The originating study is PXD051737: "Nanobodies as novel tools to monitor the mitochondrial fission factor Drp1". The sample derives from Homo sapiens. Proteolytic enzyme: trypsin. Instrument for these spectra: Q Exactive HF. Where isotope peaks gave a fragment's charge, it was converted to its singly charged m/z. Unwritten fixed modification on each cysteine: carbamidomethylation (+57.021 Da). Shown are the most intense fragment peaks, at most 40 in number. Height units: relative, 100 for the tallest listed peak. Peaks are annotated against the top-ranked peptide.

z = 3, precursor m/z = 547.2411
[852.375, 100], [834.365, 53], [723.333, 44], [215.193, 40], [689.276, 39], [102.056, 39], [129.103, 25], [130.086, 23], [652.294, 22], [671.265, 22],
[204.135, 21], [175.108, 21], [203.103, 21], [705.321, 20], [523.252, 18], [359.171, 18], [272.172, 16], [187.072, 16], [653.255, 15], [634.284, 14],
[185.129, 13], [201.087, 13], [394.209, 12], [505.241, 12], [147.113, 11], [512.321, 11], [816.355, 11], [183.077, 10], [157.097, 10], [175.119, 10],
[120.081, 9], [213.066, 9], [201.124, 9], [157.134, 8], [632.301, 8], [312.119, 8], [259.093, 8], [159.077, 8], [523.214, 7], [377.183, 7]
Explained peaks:
147.113 y1
204.135 y2
394.209 y3
523.252 y4
652.294 y5
723.333 y6
852.375 y7
203.103 b2
689.276 b7
129.103 y1-H2O
130.086 y1-NH3
377.183 y3-NH3
505.241 y4-H2O
634.284 y5-H2O
705.321 y6-H2O
834.365 y7-H2O
671.265 b7-H2O
175.108 a2
157.097 internal GV
159.077 internal TG
183.077 internal EA-H2O
187.072 internal GE
201.087 internal EA
259.093 internal EE
102.056 immonium E
Proposed sequence: TTGEENGVEAEEW[Trp->Kynurenin]GK
Conf.: very likely
Modifications: oxidation to kynurenine on W13
Chemical formula: C67H102N18O30
Monoisotopic mass: 1638.7009 Da
Precursor mass error: +0.3 ppm
Explained intensity: 75%
Cleavages seen: 9 of 14
Measured neutral mass: 1638.701 Da